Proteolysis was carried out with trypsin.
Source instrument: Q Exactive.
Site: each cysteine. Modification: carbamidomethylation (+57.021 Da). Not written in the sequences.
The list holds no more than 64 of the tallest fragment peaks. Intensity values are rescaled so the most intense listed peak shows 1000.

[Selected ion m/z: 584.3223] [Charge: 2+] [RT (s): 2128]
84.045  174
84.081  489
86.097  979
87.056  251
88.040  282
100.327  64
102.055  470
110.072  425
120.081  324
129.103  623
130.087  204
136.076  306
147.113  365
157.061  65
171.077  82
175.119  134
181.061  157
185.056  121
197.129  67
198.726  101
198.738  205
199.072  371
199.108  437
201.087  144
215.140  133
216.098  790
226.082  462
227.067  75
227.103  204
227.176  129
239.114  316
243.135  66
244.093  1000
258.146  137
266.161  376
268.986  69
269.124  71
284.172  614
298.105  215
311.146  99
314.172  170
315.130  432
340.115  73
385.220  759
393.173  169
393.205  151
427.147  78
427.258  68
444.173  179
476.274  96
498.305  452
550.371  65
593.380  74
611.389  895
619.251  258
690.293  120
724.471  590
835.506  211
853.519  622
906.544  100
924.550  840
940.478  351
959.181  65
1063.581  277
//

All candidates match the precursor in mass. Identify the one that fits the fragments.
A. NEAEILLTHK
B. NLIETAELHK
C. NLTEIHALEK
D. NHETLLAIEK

NEAEILLTHK, candidate A. Tally of matched b and y ions: 12 for A, 2 for B, 1 for C and 1 for D.

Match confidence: almost certain, 99%
Labelled peaks: 84.045 Imm-E-H2O, 84.081 Imm-K-NH3, 86.097 Imm-L/I, 87.056 a1, 102.055 Imm-E, 110.072 Imm-H, 129.103 y1-H2O, 130.087 y1-NH3, 147.113 y1, 197.129 int. LT-H2O, 201.087 int. EA, 215.140 int. LT, 216.098 a2, 226.082 b2-H2O, 227.067 b2-NH3, 227.176 int. IL, 239.114 int. TH, 243.135 int. EI, 244.093 b2, 266.161 y2-H2O, 284.172 y2, 298.105 b3-NH3, 314.172 int. AEI, 315.130 b3, 385.220 y3, 427.147 b4-NH3, 427.258 y7++, 444.173 b4, 498.305 y4, 593.380 y5-H2O, 611.389 y5, 724.471 y6, 835.506 y7-H2O, 853.519 y7, 906.544 y8-H2O, 924.550 y8